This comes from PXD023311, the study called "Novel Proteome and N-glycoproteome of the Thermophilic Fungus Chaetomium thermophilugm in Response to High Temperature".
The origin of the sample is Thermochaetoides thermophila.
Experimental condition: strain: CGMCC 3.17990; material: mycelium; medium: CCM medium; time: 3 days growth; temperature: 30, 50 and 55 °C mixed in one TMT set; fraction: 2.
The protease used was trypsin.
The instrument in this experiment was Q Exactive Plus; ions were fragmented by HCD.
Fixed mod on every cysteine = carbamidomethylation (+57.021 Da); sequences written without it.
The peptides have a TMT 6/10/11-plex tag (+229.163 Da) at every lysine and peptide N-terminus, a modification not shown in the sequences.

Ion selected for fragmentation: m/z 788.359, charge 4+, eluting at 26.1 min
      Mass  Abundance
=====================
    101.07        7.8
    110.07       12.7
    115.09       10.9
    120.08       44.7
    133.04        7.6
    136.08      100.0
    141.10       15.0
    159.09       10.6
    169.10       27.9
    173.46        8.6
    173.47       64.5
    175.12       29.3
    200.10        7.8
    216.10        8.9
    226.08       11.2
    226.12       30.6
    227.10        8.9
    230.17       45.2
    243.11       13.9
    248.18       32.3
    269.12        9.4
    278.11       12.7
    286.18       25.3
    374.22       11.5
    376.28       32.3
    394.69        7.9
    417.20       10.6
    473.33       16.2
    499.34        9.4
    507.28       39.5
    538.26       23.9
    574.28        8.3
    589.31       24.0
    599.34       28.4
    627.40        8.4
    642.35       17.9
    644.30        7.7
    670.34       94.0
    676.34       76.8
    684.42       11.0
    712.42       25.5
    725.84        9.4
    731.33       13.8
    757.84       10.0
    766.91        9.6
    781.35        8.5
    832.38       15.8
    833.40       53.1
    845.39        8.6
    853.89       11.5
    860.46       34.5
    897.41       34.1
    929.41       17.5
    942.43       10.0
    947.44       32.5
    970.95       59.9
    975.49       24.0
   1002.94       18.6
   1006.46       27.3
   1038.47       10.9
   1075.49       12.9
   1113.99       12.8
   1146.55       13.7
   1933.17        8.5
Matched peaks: [(136.08, "imm. Y"), (670.34, "b3"), (676.34, "y6"), (970.95, "y18-64^2+"), (833.40, "b4"), (230.17, "cleaved tag"), (120.08, "imm. F"), (507.28, "b2"), (860.46, "y8"), (897.41, "y17-64^2+"), (947.44, "b5"), (175.12, "y1"), (1006.46, "y19-64^2+"), (589.31, "y5"), (1002.94, "y18^2+"), (642.35, "a3"), (929.41, "y17^2+"), (243.11, "int. NQ"), (278.11, "int. NY"), (374.22, "y3"), (1038.47, "y19^2+"), (757.84, "y14^2+"), (725.84, "y14-64^2+"), (216.10, "int. SQ"), (101.07, "imm. Q"), (200.10, "int. QA")]
Putative peptide: YNYYNQAFSQQGM(+15.99)QGQDALSSQAQR with a sodium ion in place of a proton (+21.982 Da) (unlocalised)
ID confidence: highly likely
Protein match: RNA polymerase II degradation factor 1 (CTHT_0035110, G0S6P4)
Location: 623-647
Observed mass: 3149.407 Da